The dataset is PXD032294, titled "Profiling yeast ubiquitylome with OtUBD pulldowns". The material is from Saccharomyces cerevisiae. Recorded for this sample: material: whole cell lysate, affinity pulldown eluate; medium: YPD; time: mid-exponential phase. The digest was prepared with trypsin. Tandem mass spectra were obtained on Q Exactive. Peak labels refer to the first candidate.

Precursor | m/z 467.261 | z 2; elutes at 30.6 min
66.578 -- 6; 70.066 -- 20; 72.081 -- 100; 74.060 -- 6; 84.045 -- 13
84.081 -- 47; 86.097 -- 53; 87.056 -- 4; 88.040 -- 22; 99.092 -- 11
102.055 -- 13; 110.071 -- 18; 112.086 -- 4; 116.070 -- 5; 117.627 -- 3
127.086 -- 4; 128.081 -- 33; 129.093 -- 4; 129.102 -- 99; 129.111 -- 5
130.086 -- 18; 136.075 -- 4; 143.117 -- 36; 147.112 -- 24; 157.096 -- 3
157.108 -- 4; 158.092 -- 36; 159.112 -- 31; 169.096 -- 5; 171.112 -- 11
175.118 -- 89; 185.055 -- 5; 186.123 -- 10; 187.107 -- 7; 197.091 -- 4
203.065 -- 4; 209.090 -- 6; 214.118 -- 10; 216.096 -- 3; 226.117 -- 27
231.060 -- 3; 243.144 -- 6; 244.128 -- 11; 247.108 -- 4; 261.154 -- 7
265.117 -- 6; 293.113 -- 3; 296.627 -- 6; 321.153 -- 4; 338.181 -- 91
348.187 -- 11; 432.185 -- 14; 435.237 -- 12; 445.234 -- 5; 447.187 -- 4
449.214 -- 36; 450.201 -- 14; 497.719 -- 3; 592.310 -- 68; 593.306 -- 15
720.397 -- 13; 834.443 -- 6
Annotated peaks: 70.066 is immonium P; 72.081 is immonium V; 84.081 is immonium K-NH3; 87.056 is immonium N; 129.102 is y1-H2O; 130.086 is y1-NH3; 147.112 is y1; 186.123 is a2; 197.091 is b2-NH3; 214.118 is b2; 243.144 is y2-H2O; 244.128 is y2-NH3; 261.154 is y2; 348.187 is y3; 592.310 is y5; 720.397 is y6; 834.443 is y7
Best candidate: VNKPFSNK
Confidence: 0.99
Elemental formula: C42H68N12O12
Monoisotopic mass: 932.5080 Da
Intensity explained: 40%
Bond coverage: 6 of 7
Protein: Mitochondrial inner membrane m-AAA protease component YTA10 (AFG3, P39925)
Organism: Saccharomyces cerevisiae
Stretches of unproven order: P4-F5